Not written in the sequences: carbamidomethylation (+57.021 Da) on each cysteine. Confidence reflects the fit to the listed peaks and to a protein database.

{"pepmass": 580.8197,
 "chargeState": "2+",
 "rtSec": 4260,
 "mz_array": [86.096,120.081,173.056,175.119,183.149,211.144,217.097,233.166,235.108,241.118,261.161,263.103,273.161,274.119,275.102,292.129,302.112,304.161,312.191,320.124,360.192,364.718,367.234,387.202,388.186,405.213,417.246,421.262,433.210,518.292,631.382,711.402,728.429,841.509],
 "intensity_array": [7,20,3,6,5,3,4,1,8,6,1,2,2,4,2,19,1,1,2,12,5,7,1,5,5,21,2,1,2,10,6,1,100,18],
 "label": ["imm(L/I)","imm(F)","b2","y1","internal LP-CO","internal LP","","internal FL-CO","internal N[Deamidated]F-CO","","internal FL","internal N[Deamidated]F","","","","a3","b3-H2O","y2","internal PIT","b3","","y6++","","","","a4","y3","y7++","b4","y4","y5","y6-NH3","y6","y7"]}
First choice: GN[Deamidated]FLPITIER
Conf.: very high
Next best: none found
Chemical formula: C53H85N13O16; Calculated monoisotopic mass: 1159.6237 Da; Precursor mass error: +1.0 ppm; From protein: Vacuolar aminopeptidase 1 (SMACR_04402, A0A8S8ZKZ4); Position in protein: 359-368; Species: Sordaria macrospora; Stretches of unproven order: G1-N2

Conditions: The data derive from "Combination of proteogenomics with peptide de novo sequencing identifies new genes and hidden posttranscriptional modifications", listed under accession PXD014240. Sampled organism(s): Sordaria macrospora. Proteins were proteolysed with trypsin.